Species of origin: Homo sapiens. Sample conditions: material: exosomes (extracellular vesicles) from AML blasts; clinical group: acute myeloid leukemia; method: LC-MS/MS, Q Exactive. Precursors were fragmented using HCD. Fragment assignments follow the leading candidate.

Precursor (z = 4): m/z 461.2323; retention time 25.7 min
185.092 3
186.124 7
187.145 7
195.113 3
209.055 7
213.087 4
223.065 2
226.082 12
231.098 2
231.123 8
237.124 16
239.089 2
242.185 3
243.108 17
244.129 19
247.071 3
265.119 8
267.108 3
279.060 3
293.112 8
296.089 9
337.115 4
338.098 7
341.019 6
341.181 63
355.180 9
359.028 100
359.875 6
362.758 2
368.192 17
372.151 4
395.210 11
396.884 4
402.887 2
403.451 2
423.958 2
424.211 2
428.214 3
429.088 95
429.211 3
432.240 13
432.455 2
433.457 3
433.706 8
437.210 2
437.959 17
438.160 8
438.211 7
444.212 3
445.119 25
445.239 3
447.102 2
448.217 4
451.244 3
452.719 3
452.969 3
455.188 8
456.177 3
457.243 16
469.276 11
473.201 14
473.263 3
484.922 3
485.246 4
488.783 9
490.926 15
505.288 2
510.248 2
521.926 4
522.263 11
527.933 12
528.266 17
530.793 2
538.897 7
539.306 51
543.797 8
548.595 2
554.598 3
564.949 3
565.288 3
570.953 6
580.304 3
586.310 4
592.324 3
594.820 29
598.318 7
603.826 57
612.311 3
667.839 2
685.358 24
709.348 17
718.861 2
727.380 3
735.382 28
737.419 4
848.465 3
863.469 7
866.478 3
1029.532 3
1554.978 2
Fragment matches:
244.129: y2 +PQ
341.181: y3 +P
469.276: y4 +K
598.318: y5 +E
735.382: y6 +H
368.192: y6++
863.469: y7 +K
432.240: y7++
488.783: y8++ +L
539.306: y9++ +T
359.875: y9+++
603.826: y10++ +E
402.887: y10+++
685.358: y11++ +Y
457.243: y11+++
490.926: y12+++ +T
243.108: b2 +NQ
372.151: b3 +E
473.201: b4 +T
580.304: y5-H2O
530.793: y9-NH3++
594.820: y10-H2O++
226.082: b2-NH3
455.188: b4-H2O
456.177: b4-NH3
195.113: PP internal
213.087: ET-H2O internal
231.098: ET internal
237.124: TY-CO internal
242.185: LK internal
265.119: TY internal
267.108: HE internal
293.112: YE internal
ID: NQETYETLKHEKPPQ
Estimated probability: 0.99
Other candidates: nothing close
Protein's organism: Homo sapiens